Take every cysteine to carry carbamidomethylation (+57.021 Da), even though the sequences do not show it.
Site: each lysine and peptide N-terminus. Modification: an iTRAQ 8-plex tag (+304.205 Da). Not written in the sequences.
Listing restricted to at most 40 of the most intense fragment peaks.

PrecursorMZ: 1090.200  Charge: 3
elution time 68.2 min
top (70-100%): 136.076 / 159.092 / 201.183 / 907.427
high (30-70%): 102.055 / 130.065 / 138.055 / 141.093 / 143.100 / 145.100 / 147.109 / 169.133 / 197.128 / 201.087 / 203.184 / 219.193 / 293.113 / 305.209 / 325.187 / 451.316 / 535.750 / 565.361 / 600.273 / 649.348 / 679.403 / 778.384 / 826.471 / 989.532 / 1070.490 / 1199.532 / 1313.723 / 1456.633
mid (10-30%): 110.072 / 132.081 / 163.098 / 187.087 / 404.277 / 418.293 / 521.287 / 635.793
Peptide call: SEQEEYEAEGIAWEPVQYFNNK (very high)
Theoretical neutral mass: 3267.5822 Da
Bonds covered: 13 of 21
Source protein: Unconventional myosin-Ic (MYO1C, O00159)
Species: Homo sapiens
Measured neutral mass: 3267.578 Da
Residues the ladder does not order: S1-E2, A8-G10, I11-E14, P15-Q17
Assignments: 159.092: imm(W), 907.427: b5, 136.076: imm(Y), 451.316: y1, 325.187: internal-PVQ, 169.133: internal-PV-CO, 1313.723: y8, 1199.532: b7, 826.471: y4, 679.403: y3, 1070.490: b6, 989.532: y5, 778.384: b4, 201.087: internal-EA, 197.128: internal-PV, 293.113: internal-EY, 565.361: y2, 649.348: b3, 102.055: imm(E), 1456.633: b10, 521.287: b2

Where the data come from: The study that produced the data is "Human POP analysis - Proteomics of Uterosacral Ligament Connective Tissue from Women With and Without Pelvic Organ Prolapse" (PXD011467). The material is from Homo sapiens. Sample conditions: material: uterosacral ligament connective tissue. Digestion protease: trypsin. Mass spectrometer used: Q Exactive.